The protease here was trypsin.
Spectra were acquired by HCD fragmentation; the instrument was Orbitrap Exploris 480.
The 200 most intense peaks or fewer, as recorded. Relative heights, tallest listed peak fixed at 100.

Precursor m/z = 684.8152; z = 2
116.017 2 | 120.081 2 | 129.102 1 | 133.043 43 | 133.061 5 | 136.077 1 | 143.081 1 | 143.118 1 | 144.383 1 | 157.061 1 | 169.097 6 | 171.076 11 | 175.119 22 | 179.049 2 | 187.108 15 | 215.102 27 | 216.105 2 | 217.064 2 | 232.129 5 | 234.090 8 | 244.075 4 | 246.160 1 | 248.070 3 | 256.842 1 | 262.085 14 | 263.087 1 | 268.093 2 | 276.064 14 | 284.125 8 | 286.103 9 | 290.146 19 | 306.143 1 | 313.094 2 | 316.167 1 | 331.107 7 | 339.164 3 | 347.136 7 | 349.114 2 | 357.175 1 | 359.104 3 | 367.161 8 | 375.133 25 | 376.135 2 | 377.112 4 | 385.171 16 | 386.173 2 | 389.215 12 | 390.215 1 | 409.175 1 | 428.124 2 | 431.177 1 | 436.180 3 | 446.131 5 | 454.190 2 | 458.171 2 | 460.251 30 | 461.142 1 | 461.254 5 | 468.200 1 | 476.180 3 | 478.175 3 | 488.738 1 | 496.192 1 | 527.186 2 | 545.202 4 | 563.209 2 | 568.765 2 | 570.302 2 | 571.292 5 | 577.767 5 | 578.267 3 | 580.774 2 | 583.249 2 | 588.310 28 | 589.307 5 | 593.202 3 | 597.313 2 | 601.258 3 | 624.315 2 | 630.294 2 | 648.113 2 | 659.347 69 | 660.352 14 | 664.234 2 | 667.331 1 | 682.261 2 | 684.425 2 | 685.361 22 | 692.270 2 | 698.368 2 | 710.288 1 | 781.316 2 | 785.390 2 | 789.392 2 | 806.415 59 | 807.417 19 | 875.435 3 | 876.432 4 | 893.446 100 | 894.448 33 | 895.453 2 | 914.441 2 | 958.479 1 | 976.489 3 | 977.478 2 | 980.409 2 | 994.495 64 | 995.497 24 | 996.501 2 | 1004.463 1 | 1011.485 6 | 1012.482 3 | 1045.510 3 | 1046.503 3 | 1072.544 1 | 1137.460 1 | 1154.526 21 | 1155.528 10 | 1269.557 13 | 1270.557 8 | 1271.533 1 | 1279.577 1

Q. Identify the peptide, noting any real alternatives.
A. VDC[Carbamidomethyl]TSFAQAVDR
Match probability: 0.99

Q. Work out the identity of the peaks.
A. 893.446: y8 | 659.347: y6 | 994.495: y9 | 806.415: y7 | 133.043: immonium C(cam) | 894.448: y8 M+1 | 460.251: y4 | 588.310: y5 | 215.102: b2 | 375.133: b3 | 995.497: y9 M+1 | 175.119: y1 | 1154.526: y10 | 807.417: y7 M+1 | 290.146: y2 | 187.108: a2 | 660.352: y6 M+1 | 276.064: internal DC[Carbamidomethyl] | 262.085: internal C[Carbamidomethyl]T | 1269.557: y11 | 389.215: y3 | 1155.528: y10 M+1 | 234.090: internal C[Carbamidomethyl]T-CO | 1270.557: y11 M+1 | 347.136: a3 | 331.107: internal C[Carbamidomethyl]TS-H2O | 461.254: y4 M+1 | 577.767: y10^2 | 545.202: b5-H2O | 377.112: internal DC[Carbamidomethyl]T | 876.432: y8-H2O M+1 | 244.075: internal C[Carbamidomethyl]T-H2O | 875.435: y8-H2O | 976.489: y9-H2O | 248.070: internal DC[Carbamidomethyl]-CO | 476.180: b4 | 578.267: y10^2 M+1 | 359.104: internal DC[Carbamidomethyl]T-H2O | 349.114: internal C[Carbamidomethyl]TS | 570.302: y5-H2O | 120.081: immonium F | 692.270: b6-H2O | 216.105: b2 M+1 | 458.171: b4-H2O | 781.316: b7 | 996.501: y9 M+2 | 376.135: b3 M+1 | 789.392: y7-NH3 | 568.765: y10-H2O^2 | 895.453: y8 M+2 | 980.409: b9 | 563.209: b5 | 306.143: internal SFA | 710.288: b6 | 390.215: y3 M+1 | 263.087: internal C[Carbamidomethyl]T M+1
Further peaks fit a co-eluting peptide: ENNPESTGFFAR/2 at m/z 684.81, with 597.313: y5 | 785.390: y7 | 914.441: y8 | 1011.485: y9